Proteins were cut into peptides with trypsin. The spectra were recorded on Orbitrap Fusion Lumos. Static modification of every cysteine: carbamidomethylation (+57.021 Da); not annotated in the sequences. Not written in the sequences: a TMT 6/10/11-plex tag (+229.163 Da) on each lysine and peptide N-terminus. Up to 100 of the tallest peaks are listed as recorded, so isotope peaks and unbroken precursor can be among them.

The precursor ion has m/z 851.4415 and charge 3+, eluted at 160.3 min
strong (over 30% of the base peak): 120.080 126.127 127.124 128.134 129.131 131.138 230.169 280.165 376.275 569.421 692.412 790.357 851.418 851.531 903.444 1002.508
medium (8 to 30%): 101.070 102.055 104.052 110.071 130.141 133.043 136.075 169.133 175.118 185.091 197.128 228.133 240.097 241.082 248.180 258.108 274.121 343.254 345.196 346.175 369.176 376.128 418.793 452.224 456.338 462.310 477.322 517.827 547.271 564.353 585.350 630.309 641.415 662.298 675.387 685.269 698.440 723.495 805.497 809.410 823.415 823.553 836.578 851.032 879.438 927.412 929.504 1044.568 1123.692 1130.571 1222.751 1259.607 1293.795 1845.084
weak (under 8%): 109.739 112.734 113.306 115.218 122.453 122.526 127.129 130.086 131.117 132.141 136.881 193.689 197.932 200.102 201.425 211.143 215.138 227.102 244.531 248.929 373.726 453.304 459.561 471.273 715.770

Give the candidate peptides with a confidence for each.
N[Deamidated]MADQIVQEICSQIQSTK
Confidence: 99%

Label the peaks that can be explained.
101.070 [immonium Q] | 102.055 [immonium E] | 104.052 [immonium M] | 126.127 [reporter] | 127.124 [reporter] | 127.129 [reporter] | 128.134 [reporter] | 129.131 [reporter] | 130.141 [reporter] | 131.138 [reporter] | 132.141 [reporter isotope] | 133.043 [immonium C(cam)] | 230.169 [tag ion] | 345.196 [b1] | 376.128 [internal-CSQ] | 376.275 [y1] | 477.322 [y2] | 547.271 [b3] | 564.353 [y3] | 662.298 [b4] | 675.387 [y4-NH3] | 692.412 [y4] | 790.357 [b5] | 805.497 [y5] | 903.444 [b6] | 1002.508 [b7] | 1130.571 [b8] | 1259.607 [b9]